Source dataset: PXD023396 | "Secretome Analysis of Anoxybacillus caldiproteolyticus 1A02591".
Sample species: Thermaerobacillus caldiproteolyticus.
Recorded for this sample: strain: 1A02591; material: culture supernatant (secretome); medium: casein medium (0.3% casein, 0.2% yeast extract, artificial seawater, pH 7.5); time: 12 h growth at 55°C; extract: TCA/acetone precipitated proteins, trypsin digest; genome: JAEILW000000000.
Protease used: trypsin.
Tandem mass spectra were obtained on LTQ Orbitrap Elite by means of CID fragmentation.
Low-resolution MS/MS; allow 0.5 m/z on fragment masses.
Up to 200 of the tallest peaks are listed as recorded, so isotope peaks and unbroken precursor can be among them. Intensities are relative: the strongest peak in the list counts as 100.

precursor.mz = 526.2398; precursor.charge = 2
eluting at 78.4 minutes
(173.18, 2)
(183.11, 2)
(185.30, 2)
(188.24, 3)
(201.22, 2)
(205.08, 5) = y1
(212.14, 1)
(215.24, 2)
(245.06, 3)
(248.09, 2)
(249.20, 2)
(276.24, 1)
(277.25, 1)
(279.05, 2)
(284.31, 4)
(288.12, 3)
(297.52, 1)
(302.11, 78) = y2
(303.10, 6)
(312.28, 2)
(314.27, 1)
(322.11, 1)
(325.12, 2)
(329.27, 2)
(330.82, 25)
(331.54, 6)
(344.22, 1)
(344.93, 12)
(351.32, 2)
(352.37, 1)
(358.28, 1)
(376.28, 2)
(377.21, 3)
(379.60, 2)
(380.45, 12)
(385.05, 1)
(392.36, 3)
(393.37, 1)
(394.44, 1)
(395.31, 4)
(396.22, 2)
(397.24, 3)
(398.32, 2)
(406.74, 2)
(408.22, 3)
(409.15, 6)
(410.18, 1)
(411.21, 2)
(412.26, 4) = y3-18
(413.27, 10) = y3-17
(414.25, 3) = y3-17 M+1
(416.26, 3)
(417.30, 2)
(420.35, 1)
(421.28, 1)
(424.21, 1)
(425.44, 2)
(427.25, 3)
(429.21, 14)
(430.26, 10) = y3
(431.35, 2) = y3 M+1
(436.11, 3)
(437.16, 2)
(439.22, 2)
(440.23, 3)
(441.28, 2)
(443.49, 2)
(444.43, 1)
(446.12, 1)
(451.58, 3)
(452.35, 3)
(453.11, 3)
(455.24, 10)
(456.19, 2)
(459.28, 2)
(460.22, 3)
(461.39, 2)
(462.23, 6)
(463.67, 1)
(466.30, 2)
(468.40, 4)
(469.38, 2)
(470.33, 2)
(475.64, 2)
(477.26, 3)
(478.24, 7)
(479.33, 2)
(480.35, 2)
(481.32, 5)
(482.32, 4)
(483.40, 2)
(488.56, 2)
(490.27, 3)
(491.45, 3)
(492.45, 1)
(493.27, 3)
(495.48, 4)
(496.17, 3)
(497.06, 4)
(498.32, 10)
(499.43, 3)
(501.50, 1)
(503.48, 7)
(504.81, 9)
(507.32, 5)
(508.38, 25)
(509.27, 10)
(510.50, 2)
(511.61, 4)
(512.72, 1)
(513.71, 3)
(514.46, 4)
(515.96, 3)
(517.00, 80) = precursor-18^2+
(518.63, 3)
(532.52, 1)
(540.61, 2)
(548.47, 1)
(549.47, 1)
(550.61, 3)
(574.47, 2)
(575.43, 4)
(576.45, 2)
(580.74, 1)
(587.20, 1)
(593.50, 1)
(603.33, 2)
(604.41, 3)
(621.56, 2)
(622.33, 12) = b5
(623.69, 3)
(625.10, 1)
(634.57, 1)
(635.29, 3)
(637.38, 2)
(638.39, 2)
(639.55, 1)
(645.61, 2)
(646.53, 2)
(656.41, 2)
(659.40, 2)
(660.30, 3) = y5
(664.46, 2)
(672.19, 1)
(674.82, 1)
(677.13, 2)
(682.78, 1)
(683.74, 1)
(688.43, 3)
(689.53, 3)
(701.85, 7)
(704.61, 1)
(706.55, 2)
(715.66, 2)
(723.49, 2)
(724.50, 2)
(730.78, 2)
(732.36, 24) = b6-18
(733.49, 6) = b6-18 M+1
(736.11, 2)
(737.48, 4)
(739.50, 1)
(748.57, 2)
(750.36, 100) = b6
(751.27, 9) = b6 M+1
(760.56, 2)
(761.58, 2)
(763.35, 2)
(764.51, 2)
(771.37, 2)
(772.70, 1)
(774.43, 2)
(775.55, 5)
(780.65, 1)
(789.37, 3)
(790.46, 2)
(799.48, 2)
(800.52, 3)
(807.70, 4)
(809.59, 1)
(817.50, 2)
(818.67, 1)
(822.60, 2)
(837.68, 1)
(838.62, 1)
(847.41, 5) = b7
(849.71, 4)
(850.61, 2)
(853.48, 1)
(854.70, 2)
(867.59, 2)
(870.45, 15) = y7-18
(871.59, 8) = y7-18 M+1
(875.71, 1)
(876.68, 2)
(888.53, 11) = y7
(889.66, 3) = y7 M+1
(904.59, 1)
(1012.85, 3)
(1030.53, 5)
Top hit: YIDETQPW
Certainty: firm
Mods: none; Monoisotopic mass: 1050.4658 Da; Precursor mass error: -0.7 ppm; Matched intensity: 42%; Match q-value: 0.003; Taxon: Thermaerobacillus caldiproteolyticus; Precursor neutral mass: 1050.465 Da